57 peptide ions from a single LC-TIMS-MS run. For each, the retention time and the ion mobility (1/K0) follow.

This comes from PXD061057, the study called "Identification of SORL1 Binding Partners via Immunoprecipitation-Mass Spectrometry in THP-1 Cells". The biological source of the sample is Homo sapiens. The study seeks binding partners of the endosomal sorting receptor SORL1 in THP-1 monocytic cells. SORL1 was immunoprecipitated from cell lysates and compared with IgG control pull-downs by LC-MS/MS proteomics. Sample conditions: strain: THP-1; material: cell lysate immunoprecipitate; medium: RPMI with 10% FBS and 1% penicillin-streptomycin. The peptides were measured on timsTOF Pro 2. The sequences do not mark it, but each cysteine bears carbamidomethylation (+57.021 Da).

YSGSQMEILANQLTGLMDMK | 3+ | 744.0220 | 67.6 min | 0.877
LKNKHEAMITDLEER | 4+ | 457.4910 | 22.4 min | 0.720
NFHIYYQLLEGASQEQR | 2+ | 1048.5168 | 52.8 min | 1.173
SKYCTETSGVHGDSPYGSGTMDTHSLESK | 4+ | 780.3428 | 28.1 min | 0.998
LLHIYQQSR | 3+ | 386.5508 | 22.8 min | 0.717
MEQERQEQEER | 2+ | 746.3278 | 3.0 min | 0.946
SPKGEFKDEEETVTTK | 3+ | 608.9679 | 20.2 min | 0.856
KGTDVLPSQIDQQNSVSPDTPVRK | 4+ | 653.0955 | 34.4 min | 0.875
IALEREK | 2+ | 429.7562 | 16.9 min | 0.693
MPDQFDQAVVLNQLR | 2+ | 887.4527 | 56.0 min | 1.074
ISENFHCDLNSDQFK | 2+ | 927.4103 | 36.5 min | 1.074
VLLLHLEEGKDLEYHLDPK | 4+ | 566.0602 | 48.7 min | 0.835
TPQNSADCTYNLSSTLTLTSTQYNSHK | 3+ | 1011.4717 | 46.9 min | 1.098
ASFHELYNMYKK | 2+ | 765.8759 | 32.7 min | 1.038
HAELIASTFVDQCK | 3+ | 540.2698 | 38.0 min | 0.851
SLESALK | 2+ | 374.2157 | 21.9 min | 0.717
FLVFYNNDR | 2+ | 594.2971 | 45.8 min | 0.901
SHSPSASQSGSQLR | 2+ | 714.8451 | 11.2 min | 0.952
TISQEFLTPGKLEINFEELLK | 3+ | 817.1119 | 66.9 min | 0.965
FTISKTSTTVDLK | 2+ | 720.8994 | 33.5 min | 1.023
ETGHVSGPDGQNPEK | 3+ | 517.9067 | 13.1 min | 0.763
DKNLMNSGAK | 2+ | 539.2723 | 10.8 min | 0.839
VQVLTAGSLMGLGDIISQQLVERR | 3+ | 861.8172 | 67.2 min | 1.054
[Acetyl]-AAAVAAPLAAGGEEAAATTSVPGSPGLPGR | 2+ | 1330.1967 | 62.0 min | 1.509
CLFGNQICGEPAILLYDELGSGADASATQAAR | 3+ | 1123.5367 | 66.9 min | 1.090
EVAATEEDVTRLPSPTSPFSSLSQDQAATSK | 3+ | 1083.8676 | 53.0 min | 1.068
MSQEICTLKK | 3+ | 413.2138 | 18.8 min | 0.706
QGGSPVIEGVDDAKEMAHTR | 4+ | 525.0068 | 37.6 min | 0.831
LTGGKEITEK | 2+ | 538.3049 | 11.8 min | 0.864
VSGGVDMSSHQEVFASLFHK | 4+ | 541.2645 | 48.9 min | 0.843
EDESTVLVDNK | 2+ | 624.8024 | 25.7 min | 0.900
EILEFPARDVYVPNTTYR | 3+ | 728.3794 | 53.3 min | 0.885
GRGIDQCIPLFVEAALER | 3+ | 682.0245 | 64.4 min | 0.852
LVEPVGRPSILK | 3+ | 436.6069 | 35.0 min | 0.820
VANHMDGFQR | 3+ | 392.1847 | 17.1 min | 0.701
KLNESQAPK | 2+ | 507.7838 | 2.7 min | 0.818
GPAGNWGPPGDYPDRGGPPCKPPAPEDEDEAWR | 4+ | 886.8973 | 44.1 min | 0.889
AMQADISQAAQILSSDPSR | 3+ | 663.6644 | 53.8 min | 0.910
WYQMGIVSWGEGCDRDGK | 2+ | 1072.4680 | 51.9 min | 1.212
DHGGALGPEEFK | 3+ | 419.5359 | 27.3 min | 0.737
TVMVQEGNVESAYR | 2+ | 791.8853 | 33.7 min | 0.989
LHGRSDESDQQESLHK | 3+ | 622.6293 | 10.5 min | 0.851
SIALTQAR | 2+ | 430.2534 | 20.8 min | 0.780
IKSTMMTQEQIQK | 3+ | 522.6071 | 22.6 min | 0.780
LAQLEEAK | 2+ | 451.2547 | 19.2 min | 0.796
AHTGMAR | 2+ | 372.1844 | 10.5 min | 0.692
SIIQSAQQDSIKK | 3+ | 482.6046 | 23.3 min | 0.752
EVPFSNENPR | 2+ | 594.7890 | 26.9 min | 0.882
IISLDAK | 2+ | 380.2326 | 26.3 min | 0.737
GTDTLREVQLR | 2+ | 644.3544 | 28.0 min | 0.937
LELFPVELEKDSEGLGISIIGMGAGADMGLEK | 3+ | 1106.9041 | 68.5 min | 1.043
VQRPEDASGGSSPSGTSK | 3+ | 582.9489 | 12.6 min | 0.787
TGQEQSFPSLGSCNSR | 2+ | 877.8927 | 32.8 min | 1.020
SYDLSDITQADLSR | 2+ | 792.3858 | 49.5 min | 1.011
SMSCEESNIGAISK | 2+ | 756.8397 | 29.1 min | 0.969
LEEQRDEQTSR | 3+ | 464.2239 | 9.2 min | 0.749
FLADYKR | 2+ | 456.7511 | 19.6 min | 0.805